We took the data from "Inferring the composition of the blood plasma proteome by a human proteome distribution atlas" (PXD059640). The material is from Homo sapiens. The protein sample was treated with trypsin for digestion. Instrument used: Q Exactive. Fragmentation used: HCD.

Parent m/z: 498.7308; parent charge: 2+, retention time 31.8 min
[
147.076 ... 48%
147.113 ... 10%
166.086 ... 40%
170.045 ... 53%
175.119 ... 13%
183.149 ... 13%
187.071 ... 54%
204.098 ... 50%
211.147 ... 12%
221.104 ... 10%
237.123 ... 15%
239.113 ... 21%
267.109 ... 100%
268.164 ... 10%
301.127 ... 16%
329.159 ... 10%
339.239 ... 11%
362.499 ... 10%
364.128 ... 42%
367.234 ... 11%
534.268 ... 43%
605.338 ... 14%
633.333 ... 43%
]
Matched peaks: y(1) +Q (147.076), y(2) +G (204.098), y(3) +C[+57.0215] (364.128), b(2) +HE (267.109), b(5) +PIG (534.268), b(6) +V (633.333), y(2)-NH3 (187.071), a(2) (239.113), a(6) (605.338), int PIG (268.164), int PIGV (367.234)
Best hit: HEPIGVC[+57.0215]GQ 99%
Precursor error: -2.4 ppm
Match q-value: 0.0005
Cleavage: one end was not made by the enzyme
Stretches of unproven order: H1-E2, P3-G5